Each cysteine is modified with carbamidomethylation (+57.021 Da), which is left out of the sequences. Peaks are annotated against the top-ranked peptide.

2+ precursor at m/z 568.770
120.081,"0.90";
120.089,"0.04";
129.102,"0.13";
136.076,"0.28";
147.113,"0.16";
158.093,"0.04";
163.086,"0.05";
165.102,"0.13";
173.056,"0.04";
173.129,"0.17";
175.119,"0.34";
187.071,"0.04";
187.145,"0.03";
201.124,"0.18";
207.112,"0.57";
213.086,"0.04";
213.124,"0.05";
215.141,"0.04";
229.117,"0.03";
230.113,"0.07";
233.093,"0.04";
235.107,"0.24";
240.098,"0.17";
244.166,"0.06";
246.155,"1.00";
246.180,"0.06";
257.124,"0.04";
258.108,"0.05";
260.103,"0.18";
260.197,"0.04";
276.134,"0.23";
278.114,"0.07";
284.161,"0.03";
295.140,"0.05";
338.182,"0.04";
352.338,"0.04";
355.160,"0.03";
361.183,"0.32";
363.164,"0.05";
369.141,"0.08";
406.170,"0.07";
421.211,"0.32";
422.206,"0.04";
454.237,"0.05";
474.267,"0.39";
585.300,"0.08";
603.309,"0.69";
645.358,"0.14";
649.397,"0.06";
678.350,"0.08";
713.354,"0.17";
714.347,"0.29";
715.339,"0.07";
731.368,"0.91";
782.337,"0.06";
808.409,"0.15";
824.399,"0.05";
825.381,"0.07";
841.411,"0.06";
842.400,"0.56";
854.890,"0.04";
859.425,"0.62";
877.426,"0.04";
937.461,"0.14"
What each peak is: [(175.119, "y1 +R"), (246.155, "y2 +A"), (361.183, "y3 +D"), (474.267, "y4 +L"), (603.309, "y5 +E"), (731.368, "y6 +Q"), (859.425, "y7 +Q"), (278.114, "b2 +[Carbamyl]-SF"), (406.170, "b3 +Q"), (158.093, "y1-NH3"), (585.300, "y5-H2O"), (713.354, "y6-H2O"), (714.347, "y6-NH3"), (841.411, "y7-H2O"), (842.400, "y7-NH3"), (421.211, "y7-H2O++"), (260.103, "b2-H2O"), (187.071, "int. DA"), (201.124, "int. LD-CO"), (229.117, "int. LD"), (230.113, "int. QE-CO"), (240.098, "int. QE-H2O"), (257.124, "int. QQ"), (258.108, "int. QE"), (276.134, "int. FQ"), (120.081, "immonium F")]
Possible peptides:
- [Carbamyl]-SFQQELDAR (confident)
Chemical formula: C47H73N15O18
Calculated monoisotopic mass: 1135.5258 Da
Bonds covered: 7 of 8
Neutral mass: 1135.525 Da
Residues whose order the peaks leave open: S1-F2

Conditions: The sample under study is from Homo sapiens. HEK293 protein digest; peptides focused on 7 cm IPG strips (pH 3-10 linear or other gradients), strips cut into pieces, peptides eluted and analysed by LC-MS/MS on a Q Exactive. The sample: run type: fraction series; strain: HEK293; material: cells; fraction: 03. The digestion used trypsin. Fragmentation: HCD.